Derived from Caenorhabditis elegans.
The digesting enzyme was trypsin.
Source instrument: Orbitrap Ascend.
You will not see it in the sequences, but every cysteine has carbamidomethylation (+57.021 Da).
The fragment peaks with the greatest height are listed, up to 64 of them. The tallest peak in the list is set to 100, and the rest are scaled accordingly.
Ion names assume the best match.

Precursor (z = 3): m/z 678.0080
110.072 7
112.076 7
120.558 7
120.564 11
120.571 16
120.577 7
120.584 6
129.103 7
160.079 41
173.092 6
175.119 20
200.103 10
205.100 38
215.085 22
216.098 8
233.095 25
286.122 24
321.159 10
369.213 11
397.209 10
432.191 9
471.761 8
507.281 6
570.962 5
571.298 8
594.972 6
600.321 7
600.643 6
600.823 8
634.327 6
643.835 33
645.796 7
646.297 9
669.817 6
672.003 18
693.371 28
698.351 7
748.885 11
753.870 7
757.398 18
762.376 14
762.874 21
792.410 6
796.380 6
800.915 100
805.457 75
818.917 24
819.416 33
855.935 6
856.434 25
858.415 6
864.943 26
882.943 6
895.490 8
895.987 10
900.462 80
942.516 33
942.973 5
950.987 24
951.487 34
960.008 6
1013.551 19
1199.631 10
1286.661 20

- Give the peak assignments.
  175.119 y_1
805.457 y_6
942.516 y_7
471.761 y_7^2+
1013.551 y_8
507.281 y_8^2+
1199.631 y_9
600.321 y_9^2+
1286.661 y_10
643.835 y_10^2+
693.371 y_11^2+
757.398 y_12^2+
800.915 y_13^2+
864.943 y_14^2+
900.462 y_15^2+
600.643 y_15^3+
950.987 y_16^2+
634.327 y_16^3+
233.095 b_2
432.191 b_4
748.885 y_12-17^2+
855.935 y_14-18^2+
856.434 y_14-17^2+
215.085 b_2-18
286.122 b_3-18
205.100 a_2
672.003 p-18^3+
173.092 internal TA
200.103 internal AQ
216.098 internal QS
110.072 H immonium
600.823 y_9^2+ isotope
951.487 y_16^2+ isotope

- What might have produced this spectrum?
  MTAQSQVSWAHPEYIKR
Confidence: 99%
Other possibilities: none in contention